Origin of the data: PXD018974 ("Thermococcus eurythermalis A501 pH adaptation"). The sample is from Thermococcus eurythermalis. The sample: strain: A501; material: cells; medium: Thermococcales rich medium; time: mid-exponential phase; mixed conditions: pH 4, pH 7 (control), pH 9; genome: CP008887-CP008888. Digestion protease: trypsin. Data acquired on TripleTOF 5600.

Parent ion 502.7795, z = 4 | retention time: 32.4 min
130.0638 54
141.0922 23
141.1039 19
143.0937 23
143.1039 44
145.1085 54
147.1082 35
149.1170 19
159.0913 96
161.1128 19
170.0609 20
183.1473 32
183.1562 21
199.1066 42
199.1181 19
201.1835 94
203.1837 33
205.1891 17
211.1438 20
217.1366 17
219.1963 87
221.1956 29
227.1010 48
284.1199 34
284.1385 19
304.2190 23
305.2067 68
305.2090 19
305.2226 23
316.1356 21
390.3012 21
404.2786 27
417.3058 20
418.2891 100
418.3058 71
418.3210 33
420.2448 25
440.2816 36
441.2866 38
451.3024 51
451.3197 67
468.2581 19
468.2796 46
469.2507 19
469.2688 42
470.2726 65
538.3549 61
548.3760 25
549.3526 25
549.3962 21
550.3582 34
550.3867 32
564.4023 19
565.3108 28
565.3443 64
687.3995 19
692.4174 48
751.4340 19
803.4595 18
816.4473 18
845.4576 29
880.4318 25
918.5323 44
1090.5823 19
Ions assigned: 418.2891 b1, 159.0913 imm(W), 451.3197 y1, 565.3443 b2, 538.3549 y2, 692.4174 y4, 918.5323 y6, 284.1199 PEG internal, 880.4318 b4, 390.3012 a1, 1090.5823 b6, 305.2090 intact tag, 751.4340 b3, 803.4595 y5-H2O, 816.4473 b4-CH4SO
Candidates:
* [iTRAQ8plex]-IM[Oxidation]WEPIPEGPSK[iTRAQ8plex]: 98%
Mods: an iTRAQ 8-plex tag on the N-terminus, oxidation on M2 and an iTRAQ 8-plex tag on K12 | Bonds covered: 8 of 11 | Protein match: Aldehyde:ferredoxin oxidoreductase (TEU_10675, A0A097QWD5) | Position in protein: 573-584 | Protein's organism: Thermococcus eurythermalis | Measured neutral mass: 2007.089 Da